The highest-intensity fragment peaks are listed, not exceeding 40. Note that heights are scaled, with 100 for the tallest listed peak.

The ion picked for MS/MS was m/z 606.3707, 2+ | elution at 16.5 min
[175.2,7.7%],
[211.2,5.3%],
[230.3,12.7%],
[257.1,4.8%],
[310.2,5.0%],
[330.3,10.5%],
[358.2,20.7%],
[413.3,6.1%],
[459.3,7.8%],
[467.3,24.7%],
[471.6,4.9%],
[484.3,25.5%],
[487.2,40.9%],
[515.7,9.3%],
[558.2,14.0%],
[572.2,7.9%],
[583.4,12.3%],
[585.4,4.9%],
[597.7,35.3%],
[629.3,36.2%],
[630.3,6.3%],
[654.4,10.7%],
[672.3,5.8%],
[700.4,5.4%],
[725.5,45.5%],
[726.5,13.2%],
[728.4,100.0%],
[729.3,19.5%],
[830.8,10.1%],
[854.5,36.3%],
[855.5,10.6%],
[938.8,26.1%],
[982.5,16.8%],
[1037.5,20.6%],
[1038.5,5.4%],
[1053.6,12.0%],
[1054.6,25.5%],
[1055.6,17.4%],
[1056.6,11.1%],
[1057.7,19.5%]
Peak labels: 175.2 -> y1 +R; 484.3 -> y4 +PLV; 583.4 -> y5 +V; 654.4 -> y6 +A; 725.5 -> y7 +A; 854.5 -> y8 +E; 358.2 -> b1 +[TMT6plex]-Q; 487.2 -> b2 +E; 558.2 -> b3 +A; 629.3 -> b4 +A; 728.4 -> b5 +V; 1037.5 -> b8 +PLV; 257.1 -> y2-NH3; 467.3 -> y4-NH3; 330.3 -> a1; 459.3 -> a2; 700.4 -> a5; 597.7 -> precursor-H2O^2; 630.3 -> b4 isotope; 726.5 -> y7 isotope; 729.3 -> b5 isotope; 855.5 -> y8 isotope; 1038.5 -> b8 isotope
Putative peptide: [TMT6plex]-QEAAVPLVR (0.99)
PTMs: a TMT 6/10/11-plex tag on the N-terminus | Calculated mass: 1210.7237 Da | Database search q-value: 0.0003

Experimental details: The sample derives from Homo sapiens. Experimental condition: material: cells (streptavidin-enriched proximity-labeled proteins); genotype: doxycycline-inducible AT1R-APEX overexpression; extract: biotin-streptavidin enrichment; method: TMT multiplexed labeling, Orbitrap. Enzymatic digestion was performed using trypsin. These are CID spectra. Fragment masses are of low resolution, good to about 0.5 m/z.